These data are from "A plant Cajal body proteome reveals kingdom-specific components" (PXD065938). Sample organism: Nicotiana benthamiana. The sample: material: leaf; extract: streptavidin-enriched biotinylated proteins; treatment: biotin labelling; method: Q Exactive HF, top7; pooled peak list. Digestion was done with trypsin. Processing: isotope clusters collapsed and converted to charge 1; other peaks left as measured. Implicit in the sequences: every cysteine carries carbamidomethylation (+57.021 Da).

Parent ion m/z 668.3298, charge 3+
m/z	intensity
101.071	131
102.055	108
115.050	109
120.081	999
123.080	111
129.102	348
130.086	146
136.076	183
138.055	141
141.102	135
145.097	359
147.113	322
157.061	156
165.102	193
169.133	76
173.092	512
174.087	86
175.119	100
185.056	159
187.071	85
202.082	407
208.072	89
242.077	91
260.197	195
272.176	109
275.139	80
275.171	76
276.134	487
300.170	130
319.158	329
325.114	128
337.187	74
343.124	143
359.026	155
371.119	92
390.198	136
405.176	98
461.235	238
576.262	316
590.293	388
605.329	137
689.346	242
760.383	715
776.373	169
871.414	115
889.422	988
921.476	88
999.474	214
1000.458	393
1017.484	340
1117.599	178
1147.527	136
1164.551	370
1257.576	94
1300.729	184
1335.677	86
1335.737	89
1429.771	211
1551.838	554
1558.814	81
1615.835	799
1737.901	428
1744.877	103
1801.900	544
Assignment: SNGEGEEERPVEALM(ox)VLK
Chance of being right: 90%
Formula: C83H139N23O32S
Monoisotopic mass: 2001.9677 Da
Error: -0.1 ppm
Share of listed intensity explained: 31%
Backbone bonds with an ion: 8 of 17
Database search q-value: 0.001
Peak identities: 147.113 is y1+ | 260.197 is y2+ | 1300.729 is y11+ | 1429.771 is y12+ | 1558.814 is y13+ | 1615.835 is y14+ | 1744.877 is y15+ | 1801.900 is y16+ | 202.082 is b2+ | 129.102 is y1-H2O+ | 130.086 is y1-NH3+ | 1551.838 is y14-CH4SO+ | 1737.901 is y16-CH4SO+ | 185.056 is b2-NH3+ | 242.077 is b3-NH3+ | 371.119 is b4-NH3+ | 174.087 is a2+ | 102.055 is imm. E